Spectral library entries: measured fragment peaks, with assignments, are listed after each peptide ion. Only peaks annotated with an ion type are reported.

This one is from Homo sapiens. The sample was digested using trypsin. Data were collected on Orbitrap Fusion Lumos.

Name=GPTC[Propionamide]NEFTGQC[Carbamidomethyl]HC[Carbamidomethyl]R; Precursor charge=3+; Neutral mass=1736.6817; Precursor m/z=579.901
120.081 | 33 = imm(F)
127.087 | 96 = a2
155.081 | 82 = b2
175.119 | 30 = y1
244.092 | 16 = int NE
256.129 | 35 = b3
335.150 | 42 = y2
409.164 | 19 = y6++
459.687 | 23 = y7++
472.208 | 37 = y3
533.220 | 27 = y8++
560.894 | 39 = y13+++
561.227 | 53 = y13+++ M+1
573.897 | 23 = prec-H2O+++
574.231 | 28 = prec-NH3+++
632.238 | 38 = y4
646.252 | 28 = y10-NH3++
654.764 | 34 = y10++
733.275 | 25 = y11-NH3++
741.787 | 93 = y11++
760.298 | 17 = y5
783.802 | 18 = y12-NH3++
792.311 | 100 = y12++
817.319 | 57 = y6
918.364 | 42 = y7
1065.436 | 21 = y8
END
Estimated probability: 90%

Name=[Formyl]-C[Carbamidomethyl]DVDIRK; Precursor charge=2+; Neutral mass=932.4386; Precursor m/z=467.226
129.102 | 12 = y1-H2O
130.086 | 7 = y1-NH3
133.043 | 6 = imm(C(cam))
147.113 | 10 = y1
161.038 | 7 = a1
187.107 | 10 = int DV-CO
189.032 | 22 = b1
215.102 | 4 = int DV
276.064 | 5 = a2
303.213 | 14 = y2
304.059 | 40 = b2
315.699 | 23 = y5++
373.213 | 11 = y6++
375.132 | 11 = a3
385.218 | 5 = int DIR
403.127 | 8 = b3
416.297 | 73 = y3
458.219 | 5 = prec-H2O++
513.314 | 7 = y4-H2O
514.294 | 4 = y4-NH3
531.324 | 100 = y4
630.392 | 36 = y5
745.419 | 24 = y6
787.337 | 5 = b6
END
Estimated probability: 90%

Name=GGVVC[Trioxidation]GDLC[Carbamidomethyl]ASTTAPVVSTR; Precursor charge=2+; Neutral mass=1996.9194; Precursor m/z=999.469
175.119 | 10 = y1
186.124 | 5 = a3
214.119 | 46 = b3
276.167 | 8 = y2
285.192 | 15 = a4
313.187 | 34 = b4
363.198 | 45 = y3
423.117 | 12 = int VC[Trioxidation]GD
437.133 | 5 = int C[Trioxidation]GDL
462.267 | 25 = y4
521.203 | 5 = b6
618.218 | 4 = b7-H2O
636.230 | 16 = b7
641.362 | 4 = y6-NH3
658.388 | 100 = y6
729.426 | 36 = y7
749.315 | 4 = b8
830.474 | 28 = y8
931.521 | 35 = y9
1018.553 | 59 = y10
1089.590 | 67 = y11
1231.610 | 3 = y12-H2O
1232.603 | 4 = y12-NH3
1249.620 | 68 = y12
1362.704 | 31 = y13
1477.732 | 14 = y14
1534.753 | 13 = y15
END
Estimated probability: 90%